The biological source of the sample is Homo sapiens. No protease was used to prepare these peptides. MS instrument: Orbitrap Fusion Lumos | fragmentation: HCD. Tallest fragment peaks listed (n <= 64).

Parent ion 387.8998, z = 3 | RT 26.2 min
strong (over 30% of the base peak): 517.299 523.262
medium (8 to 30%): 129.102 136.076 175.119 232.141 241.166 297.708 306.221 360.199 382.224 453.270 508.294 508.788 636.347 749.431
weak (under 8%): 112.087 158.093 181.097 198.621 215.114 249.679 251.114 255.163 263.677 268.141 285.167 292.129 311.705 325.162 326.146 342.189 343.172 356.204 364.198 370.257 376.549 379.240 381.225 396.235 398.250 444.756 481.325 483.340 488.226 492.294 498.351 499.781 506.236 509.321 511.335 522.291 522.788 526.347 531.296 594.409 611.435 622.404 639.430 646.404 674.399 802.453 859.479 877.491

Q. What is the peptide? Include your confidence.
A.
1) KQRLIYQGR (99%)

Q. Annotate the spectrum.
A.
* 112.087 = immonium R-NH3
* 136.076 = immonium Y
* 158.093 = y1-NH3
* 175.119 = y1
* 198.621 = b3-NH3 2+
* 215.114 = y2-NH3
* 232.141 = y2
* 255.163 = b4-NH3 2+
* 263.677 = b4 2+
* 285.167 = int QR
* 292.129 = int YQ
* 311.705 = b5-NH3 2+
* 342.189 = y3-H2O
* 343.172 = y3-NH3
* 360.199 = y3
* 382.224 = precursor-NH3 3+
* 396.235 = b3-NH3
* 398.250 = int QRL
* 444.756 = y7-NH3 2+
* 453.270 = y7 2+
* 498.351 = a4
* 506.236 = y4-NH3
* 508.788 = y8-NH3 2+
* 509.321 = b4-NH3
* 511.335 = int QRLI
* 517.299 = y8 2+
* 523.262 = y4
* 526.347 = b4
* 611.435 = a5
* 622.404 = b5-NH3
* 636.347 = y5
* 639.430 = b5
* 749.431 = y6